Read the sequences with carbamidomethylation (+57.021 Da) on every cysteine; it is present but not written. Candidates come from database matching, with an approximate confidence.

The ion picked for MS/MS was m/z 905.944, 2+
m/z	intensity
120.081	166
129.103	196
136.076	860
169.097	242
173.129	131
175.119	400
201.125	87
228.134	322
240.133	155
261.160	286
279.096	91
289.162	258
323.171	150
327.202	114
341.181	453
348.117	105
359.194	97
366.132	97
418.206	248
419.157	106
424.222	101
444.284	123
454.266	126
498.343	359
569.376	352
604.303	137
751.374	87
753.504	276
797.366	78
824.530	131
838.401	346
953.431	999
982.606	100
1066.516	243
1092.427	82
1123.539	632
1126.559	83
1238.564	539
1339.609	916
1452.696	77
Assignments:
* 175.12 = y(1)
* 289.16 = y(2)
* 418.21 = y(3)
* 604.30 = y(5)
* 751.37 = y(6)
* 838.40 = y(7)
* 953.43 = y(8)
* 1066.52 = y(9)
* 1123.54 = y(10)
* 1238.56 = y(11)
* 1339.61 = y(12)
* 1452.70 = y(13)
* 359.19 = b(4)
* 341.18 = b(4)-H2O
* 454.27 = b(5)-H2O
* 173.13 = int. SI-CO
* 201.13 = int. SI
* 120.08 = imm F
Top hit: LGTSITDGIDSFSVENR (prob. 98%)
Chemical formula: C76H123N21O30
Theoretical neutral mass: 1809.8745 Da
Explained intensity: 57%
Bonds covered: 12 of 16
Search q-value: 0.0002
Observed mass: 1809.873 Da
Order not fixed by the main ion series: L1-S4, S13-V14

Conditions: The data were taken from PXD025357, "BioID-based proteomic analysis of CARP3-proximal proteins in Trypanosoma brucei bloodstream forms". This sample is of Trypanosoma brucei origin. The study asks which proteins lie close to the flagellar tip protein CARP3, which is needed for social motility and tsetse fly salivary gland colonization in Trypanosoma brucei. The protease used was trypsin. For these measurements the instrument was Q Exactive. Fragments with a clear isotope pattern were recalculated as singly charged ions.